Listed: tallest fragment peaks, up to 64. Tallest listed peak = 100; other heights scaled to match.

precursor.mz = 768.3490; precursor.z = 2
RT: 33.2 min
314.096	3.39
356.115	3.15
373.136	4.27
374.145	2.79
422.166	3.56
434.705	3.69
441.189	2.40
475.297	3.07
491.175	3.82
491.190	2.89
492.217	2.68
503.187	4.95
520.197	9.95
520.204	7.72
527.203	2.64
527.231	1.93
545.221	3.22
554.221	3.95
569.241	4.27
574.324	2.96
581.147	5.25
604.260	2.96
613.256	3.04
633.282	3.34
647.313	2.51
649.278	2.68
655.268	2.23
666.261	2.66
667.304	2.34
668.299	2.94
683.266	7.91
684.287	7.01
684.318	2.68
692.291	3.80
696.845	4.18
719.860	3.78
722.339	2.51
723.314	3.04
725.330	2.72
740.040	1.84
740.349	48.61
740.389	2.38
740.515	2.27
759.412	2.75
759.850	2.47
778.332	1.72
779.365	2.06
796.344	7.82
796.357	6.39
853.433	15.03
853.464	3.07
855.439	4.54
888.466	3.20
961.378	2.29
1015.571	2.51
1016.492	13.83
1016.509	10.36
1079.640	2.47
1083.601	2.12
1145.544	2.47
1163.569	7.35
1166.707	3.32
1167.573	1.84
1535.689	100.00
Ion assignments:
* 373.136 = b3
* 520.204 = b4
* 655.268 = a5
* 683.266 = b5
* 740.349 = y5
* 796.357 = b6
* 853.433 = y6
* 1016.492 = y7
* 1163.569 = y8
* 1535.689 = prec
Match: DQEFYIPY(ph)RPK (90%)
Modified residues: phosphorylation on Y8
Calculated monoisotopic mass: 1534.6857 Da
Precursor error: -1.5 ppm
Matched intensity: 54%
Bond coverage: 4 of 10
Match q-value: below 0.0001
Source protein: ATP-dependent RNA helicase DDX54 (DDX54, Q8TDD1)
Location: 677-687
Organism: Homo sapiens
Measured neutral mass: 1534.683 Da
Order taken from the database: D1-E3, P7-K11

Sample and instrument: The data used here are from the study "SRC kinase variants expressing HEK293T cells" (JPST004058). Sample origin: Homo sapiens. Sample conditions: strain: HEK293T; material: cell lysate; extract: TiO2 phosphopeptide enrichment. Peptides were produced with trypsin as the protease.